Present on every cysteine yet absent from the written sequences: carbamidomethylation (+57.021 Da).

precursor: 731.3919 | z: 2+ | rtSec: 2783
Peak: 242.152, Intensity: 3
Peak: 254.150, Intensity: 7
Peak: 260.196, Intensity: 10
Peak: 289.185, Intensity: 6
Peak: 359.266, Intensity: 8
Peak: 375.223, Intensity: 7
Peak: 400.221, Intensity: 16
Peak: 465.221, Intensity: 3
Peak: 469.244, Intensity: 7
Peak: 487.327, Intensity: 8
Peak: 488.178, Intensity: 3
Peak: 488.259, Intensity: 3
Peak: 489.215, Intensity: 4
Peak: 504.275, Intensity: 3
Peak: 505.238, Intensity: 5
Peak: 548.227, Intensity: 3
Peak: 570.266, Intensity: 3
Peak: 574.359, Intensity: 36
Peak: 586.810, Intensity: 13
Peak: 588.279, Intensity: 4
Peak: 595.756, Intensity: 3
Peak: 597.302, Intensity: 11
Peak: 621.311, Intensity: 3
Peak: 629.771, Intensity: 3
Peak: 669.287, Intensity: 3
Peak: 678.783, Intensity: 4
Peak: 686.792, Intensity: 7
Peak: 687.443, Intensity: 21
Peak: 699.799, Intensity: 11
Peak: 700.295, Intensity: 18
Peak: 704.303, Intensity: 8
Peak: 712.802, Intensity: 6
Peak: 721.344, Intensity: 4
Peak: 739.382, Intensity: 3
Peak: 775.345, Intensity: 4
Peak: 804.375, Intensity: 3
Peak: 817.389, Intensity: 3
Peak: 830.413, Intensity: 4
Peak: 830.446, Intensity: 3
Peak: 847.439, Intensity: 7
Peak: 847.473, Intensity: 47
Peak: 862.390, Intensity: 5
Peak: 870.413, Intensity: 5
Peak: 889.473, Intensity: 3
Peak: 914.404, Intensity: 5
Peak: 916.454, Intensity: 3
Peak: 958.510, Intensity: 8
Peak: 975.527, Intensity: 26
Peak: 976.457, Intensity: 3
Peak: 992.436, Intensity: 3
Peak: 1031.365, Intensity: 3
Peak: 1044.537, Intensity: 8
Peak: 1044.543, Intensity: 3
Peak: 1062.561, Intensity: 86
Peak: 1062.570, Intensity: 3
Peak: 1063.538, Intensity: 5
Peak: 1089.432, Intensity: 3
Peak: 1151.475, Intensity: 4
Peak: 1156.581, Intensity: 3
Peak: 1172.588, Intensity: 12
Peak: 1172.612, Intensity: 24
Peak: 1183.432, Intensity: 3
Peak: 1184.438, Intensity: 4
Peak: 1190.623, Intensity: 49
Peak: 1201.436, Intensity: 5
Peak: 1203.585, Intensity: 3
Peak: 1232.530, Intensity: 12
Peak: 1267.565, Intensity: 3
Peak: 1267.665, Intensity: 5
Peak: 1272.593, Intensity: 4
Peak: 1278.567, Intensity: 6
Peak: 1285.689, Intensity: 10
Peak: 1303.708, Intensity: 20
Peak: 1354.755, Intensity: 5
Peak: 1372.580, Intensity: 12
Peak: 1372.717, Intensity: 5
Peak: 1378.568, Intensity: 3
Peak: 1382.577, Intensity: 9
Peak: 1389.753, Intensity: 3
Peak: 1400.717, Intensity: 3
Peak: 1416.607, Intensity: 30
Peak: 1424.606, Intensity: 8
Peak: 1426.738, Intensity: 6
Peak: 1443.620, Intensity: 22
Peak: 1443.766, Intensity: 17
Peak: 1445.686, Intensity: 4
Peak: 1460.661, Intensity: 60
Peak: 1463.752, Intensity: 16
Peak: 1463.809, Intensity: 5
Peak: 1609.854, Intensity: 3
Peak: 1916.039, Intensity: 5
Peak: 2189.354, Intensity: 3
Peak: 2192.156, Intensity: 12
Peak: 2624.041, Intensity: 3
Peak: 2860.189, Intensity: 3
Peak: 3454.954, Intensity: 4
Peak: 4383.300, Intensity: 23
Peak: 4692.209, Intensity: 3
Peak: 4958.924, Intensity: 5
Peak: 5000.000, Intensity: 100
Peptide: ASLQSQCLSQVLK (confident, 99%)
Modified residues: only the fixed ones; Formula: C61H108N18O21S; Calculated monoisotopic mass: 1460.7657 Da; Share of listed intensity explained: 42%; Bond coverage: 10 of 12; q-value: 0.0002; Measured neutral mass: 1460.769 Da; Order not shown by the fragments: A1-S2, L12-K13
Identified fragments: int LQ 242.152, b3-H2O 254.150, y2 260.196, y3 359.266, b4 400.221, b5-H2O 469.244, y4 487.327, int SQCL 489.215, y5 574.359, y10-H2O++ 586.810, b6-H2O 597.302, y6 687.443, b7 775.345, y7-NH3 830.446, y7 847.473, b8-H2O 870.413, y8-NH3 958.510, y8 975.527, y9-H2O 1044.543, y9 1062.561, y10-H2O 1172.612, y10 1190.623, y11-H2O 1285.689, y11 1303.708, y12-H2O 1372.717

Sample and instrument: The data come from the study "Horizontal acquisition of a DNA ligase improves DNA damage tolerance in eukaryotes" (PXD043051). The sample under study is from Adineta vaga. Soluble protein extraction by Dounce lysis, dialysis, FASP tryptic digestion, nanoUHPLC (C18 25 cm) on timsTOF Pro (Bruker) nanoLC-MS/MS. The sample: material: whole animal soluble protein extract. Protease: trypsin. The peptides were measured on timsTOF Pro.